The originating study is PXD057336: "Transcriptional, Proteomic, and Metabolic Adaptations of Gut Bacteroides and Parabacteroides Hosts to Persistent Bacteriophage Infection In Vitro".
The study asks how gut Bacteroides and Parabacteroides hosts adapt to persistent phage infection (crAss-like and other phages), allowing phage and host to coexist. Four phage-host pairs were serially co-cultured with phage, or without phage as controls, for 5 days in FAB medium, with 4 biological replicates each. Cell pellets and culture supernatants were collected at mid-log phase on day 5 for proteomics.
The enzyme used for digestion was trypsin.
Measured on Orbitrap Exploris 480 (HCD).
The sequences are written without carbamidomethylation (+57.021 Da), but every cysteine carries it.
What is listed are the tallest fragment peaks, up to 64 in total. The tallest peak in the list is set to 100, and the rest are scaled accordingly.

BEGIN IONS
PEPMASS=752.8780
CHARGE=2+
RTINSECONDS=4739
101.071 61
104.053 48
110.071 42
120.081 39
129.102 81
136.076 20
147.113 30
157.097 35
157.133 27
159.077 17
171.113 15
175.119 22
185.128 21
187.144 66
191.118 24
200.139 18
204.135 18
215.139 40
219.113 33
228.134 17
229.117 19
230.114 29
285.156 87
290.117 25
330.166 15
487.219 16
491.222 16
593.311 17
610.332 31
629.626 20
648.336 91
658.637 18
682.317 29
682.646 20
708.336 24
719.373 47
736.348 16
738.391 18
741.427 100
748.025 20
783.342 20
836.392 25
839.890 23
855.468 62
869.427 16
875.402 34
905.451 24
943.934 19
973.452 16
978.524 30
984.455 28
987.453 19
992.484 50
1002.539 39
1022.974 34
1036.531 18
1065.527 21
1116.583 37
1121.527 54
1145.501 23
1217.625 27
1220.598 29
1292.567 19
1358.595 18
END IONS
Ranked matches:
  GVQVESWAPFAEGK [0.99]
Mods: none | Chemical formula: C69H101N17O21 | Theoretical neutral mass: 1503.7358 Da | Precursor mass error: +3.8 ppm | Share of listed intensity explained: 32% | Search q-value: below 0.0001
Fragment annotation: 648.336: y6+ | 285.156: b3+ | 129.102: a2+ | 101.071: immonium Q | 1121.527: y10+ | 992.484: y9+ | 719.373: y7+ | 120.081: immonium F | 157.097: b2+ | 147.113: y1+ | 1220.598: y11+ | 905.451: y8+ | 204.135: y2+
Looks chimeric with: TLASHALCIFGDHQDVMSTR [z=3] - 175.119: y1+ | 215.139: b2+ | 593.311: y5+ | 708.336: y6+ | 836.392: y7+ | 973.452: y8+ | 1145.501: y10+ | 1292.567: y11+